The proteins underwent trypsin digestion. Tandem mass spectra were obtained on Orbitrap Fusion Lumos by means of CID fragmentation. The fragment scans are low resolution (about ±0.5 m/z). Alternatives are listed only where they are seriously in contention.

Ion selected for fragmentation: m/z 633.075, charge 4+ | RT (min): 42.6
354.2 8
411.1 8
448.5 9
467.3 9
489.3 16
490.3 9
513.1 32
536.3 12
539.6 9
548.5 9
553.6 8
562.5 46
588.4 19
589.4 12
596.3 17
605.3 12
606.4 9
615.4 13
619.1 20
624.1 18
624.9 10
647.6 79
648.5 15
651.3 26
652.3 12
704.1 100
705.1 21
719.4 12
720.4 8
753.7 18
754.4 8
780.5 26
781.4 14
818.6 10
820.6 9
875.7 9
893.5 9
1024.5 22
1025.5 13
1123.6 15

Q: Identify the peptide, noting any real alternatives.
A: YRPDTFDEVIGQEHVTEPLKR
Chance of being right: 0.99

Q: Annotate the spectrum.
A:
704.1: y12 2+
753.7: y13 2+
875.7: y15 2+
780.5: b6
448.5: b7 2+
1024.5: b8
1123.6: b9
562.5: b9 2+
615.4: b5-H2O
553.6: b9-H2O 2+
605.3: a5
513.1: b8 2+ or y4
619.1: y10 2+ or b10 2+
647.6: y11 2+ or b11 2+
781.4: b6 isotope
1025.5: b8 isotope

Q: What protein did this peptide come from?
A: DNA-directed DNA polymerase (H641_04017, U1GJV0), residues 152 to 172.

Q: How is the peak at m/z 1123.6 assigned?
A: The peak at m/z 1123.6 is b9: the first 9 residues (YRPDTFDEV), charge 1+.

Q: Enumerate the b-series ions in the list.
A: b6, b7, b8 and b9.

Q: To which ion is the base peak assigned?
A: m/z: 704.1 | Ion: y12 2+ | Description: the last 12 residues (IGQEHVTEPLKR), charge 2+